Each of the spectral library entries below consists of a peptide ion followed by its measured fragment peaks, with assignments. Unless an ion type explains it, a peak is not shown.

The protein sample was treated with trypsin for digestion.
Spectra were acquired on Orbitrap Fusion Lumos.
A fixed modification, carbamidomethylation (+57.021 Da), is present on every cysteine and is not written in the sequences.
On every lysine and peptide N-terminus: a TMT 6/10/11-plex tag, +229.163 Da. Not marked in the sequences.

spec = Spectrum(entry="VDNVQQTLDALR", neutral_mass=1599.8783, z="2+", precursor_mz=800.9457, mass_to_charge=np.array([158.092,175.119,230.170,271.176,288.203,300.155,301.243,329.145,329.238,342.213,359.240,444.265,457.241,474.267,530.313,558.308,629.382,657.377,688.399,757.441,785.436,792.433,816.456,885.498,913.495,927.487,944.516,996.531,1014.542,1043.585,1140.600,1157.626,1225.625,1242.652,1272.654,1313.690]), y=np.array([0.08,0.49,1.00,0.09,0.05,0.05,0.25,0.06,0.20,0.06,0.94,0.53,0.05,0.08,0.07,0.50,0.22,0.37,0.07,0.07,0.33,0.16,0.05,0.04,0.20,0.05,0.12,0.05,0.09,0.10,0.05,0.45,0.04,0.28,0.27,0.10]), ion=["y1-NH3","y1","whole tag","y2-NH3","y2","int. LDA","a1","int. DNV","b1","y3-NH3","y3","b2","y4-NH3","y4","a3","b3","a4","b4","y6","a5","b5","precursor-NH3++","y7","a6","b6","y8-NH3","y8","b7-H2O","b7","y9","y10-NH3","y10","b9-NH3","b9","y11","b10"])
Confidence in the match: 0.99

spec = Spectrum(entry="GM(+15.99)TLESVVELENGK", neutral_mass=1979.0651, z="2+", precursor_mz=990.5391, mass_to_charge=np.array([230.170,287.191,370.228,376.275,433.296,471.276,547.340,584.360,676.383,713.403,777.404,789.468,800.435,899.502,918.509,958.540,981.537,998.573,1017.575,1116.653,1127.612,1186.659,1191.608,1203.682,1240.694,1445.802]), y=np.array([0.38,0.05,0.06,0.09,0.15,0.07,0.13,0.04,0.10,0.16,0.04,0.09,0.15,0.16,0.11,1.00,0.04,0.09,0.08,0.05,0.16,0.04,0.04,0.08,0.05,0.08]), ion=["whole tag","b1","b2-CH4SO","y1","y2","b3-CH4SO","y3","b4-CH4SO","y4","b5-CH4SO","b5","y5","b6-CH4SO","b7-CH4SO","y6","precursor-CH4SO++","precursor-H2O++","b8-CH4SO","y7","y8","b9-CH4SO","y9-NH3","b9","y9","b10-CH4SO","y11"])
Confidence in the match: 0.99

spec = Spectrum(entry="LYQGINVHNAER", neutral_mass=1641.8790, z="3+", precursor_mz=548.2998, mass_to_charge=np.array([110.071,136.075,175.118,230.170,313.653,315.259,343.254,375.198,489.241,506.317,609.271,626.300,634.375,691.397,725.367,776.484,804.480,839.412,918.525,1009.519]), y=np.array([0.56,0.11,0.28,0.95,0.21,0.13,0.47,0.12,0.46,0.26,0.10,0.59,0.28,1.00,0.20,0.11,0.18,0.29,0.35,0.12]), ion=["Imm-H","Imm-Y","y1","whole tag","y5++","a1","b1","y3","y4","b2","y5-NH3","y5","b3","b4","y6","a5","b5","y7","b6","y9"])
Confidence in the match: 0.99